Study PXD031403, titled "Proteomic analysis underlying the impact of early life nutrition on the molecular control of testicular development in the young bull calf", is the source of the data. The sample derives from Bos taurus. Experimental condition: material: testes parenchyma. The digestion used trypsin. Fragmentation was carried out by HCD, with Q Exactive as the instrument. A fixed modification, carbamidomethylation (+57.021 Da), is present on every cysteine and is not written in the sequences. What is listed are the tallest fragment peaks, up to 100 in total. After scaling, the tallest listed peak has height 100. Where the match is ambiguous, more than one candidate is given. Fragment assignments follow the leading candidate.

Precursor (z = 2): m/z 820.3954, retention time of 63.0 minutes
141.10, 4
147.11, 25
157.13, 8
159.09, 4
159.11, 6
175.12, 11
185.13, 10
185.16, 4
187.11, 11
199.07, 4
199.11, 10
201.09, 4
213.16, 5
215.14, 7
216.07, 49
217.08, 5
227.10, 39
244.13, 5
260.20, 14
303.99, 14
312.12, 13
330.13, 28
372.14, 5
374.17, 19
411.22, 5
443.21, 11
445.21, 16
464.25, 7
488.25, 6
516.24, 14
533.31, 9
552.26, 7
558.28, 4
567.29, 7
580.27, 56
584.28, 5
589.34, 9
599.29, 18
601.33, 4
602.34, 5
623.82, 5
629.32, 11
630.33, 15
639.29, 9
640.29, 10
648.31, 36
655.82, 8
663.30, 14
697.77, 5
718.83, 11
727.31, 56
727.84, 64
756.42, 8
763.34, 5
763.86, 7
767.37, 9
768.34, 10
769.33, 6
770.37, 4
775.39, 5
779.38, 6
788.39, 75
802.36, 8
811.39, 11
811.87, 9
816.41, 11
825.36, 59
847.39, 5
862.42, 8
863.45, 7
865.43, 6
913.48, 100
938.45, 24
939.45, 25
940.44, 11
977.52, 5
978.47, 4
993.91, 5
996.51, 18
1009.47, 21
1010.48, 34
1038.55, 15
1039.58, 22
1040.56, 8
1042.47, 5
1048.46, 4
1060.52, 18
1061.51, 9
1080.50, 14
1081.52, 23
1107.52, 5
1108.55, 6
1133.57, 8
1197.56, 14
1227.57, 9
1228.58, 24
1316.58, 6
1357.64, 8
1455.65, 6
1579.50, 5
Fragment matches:
147.11,y1
260.20,y2
533.31,y4
913.48,y8
1060.52,y9
1197.56,y10
599.29,y10^2
655.82,y11^2
763.86,y13^2
201.09,b2
330.13,b3
443.21,b4
580.27,b5
727.31,b6
996.51,y9-64
1133.57,y10-64
567.29,y10-64^2
312.12,b3-18
663.30,b6-64
1316.58,b12-64
788.39,prec-64^2
811.39,prec-18^2
811.87,prec-17^2
Proposed peptide: [Acetyl]-ASEIHM[Oxidation]PGPECLIK, 0.99
Formula: C70H114N18O23S2 | Calculated monoisotopic mass: 1638.7746 Da | Matched intensity: 37% | Bond coverage: 9 of 13 | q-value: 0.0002 | Measured neutral mass: 1638.776 Da